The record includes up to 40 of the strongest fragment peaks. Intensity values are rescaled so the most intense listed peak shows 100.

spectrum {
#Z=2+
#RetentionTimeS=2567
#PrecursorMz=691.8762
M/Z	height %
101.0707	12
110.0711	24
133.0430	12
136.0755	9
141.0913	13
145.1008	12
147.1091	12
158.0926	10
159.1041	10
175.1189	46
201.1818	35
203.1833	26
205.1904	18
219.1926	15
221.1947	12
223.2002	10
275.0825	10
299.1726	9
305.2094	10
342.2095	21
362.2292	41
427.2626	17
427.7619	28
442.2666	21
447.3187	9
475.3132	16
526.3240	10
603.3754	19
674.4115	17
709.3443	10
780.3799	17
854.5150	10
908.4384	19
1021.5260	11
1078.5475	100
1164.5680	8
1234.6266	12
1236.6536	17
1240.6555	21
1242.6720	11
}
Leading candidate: [iTRAQ8plex]-GLQAFC[Carbamidomethyl]NLR
Probability correct: 99%
Other candidates: n/a
Monoisotopic mass: 1381.7443 Da; Cleavages seen: 5 of 8; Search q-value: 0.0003; Protein's organism: Capra hircus
Peak annotations:
* 101.0707 = imm Q
* 133.0430 = imm C(cam)
* 158.0926 = y1-NH3+
* 175.1189 = y1+
* 275.0825 = int(C[Carbamidomethyl]N)
* 305.2094 = tag ion
* 362.2292 = b1+
* 447.3187 = a2+
* 475.3132 = b2+
* 603.3754 = b3+
* 674.4115 = b4+
* 709.3443 = y5+
* 780.3799 = y6+
* 908.4384 = y7+
* 1021.5260 = y8+

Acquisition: This one is from Capra hircus. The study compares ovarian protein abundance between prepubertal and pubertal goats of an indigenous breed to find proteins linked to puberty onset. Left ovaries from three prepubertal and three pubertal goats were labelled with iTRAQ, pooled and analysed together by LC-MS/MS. Experimental condition: strain: Anhui white goat; material: ovary; itraq mix: prepubertal and pubertal ovaries. The protease here was trypsin. Measurements were performed with Q Exactive HF as the instrument.